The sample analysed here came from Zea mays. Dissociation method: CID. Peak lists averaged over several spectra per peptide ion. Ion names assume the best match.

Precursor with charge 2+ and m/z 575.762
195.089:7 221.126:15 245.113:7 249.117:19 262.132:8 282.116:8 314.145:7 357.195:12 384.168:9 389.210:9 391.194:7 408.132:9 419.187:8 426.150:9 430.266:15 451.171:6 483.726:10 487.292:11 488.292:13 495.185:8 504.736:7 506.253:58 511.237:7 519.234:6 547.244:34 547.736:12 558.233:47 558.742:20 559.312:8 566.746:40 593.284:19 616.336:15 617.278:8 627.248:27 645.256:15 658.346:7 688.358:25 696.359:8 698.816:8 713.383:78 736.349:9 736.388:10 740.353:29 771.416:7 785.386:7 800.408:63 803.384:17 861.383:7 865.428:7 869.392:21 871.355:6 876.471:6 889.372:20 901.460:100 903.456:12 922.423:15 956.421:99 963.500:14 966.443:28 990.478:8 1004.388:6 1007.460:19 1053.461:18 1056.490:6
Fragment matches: y2 +DK (262.132), y4 +PF (506.253), y5 +S (593.284), y6 +F (740.353), y7 +E (869.392), y8 +S (956.421), y9 2+ +H (547.244), b3 +GHS (282.116), b6 +EFS (645.256), b8 +PF (889.372), b9 +D (1004.388), y2-NH3 (245.113), y3-H2O (391.194), b6-H2O (627.248), b8-H2O (871.355), a8 (861.383), prec-H2O 2+ (566.746), int SEFS (451.171), y9 2+ isotope (547.736)
Assignment: GHSEFSPFDK (0.99)
Theoretical neutral mass: 1149.5091 Da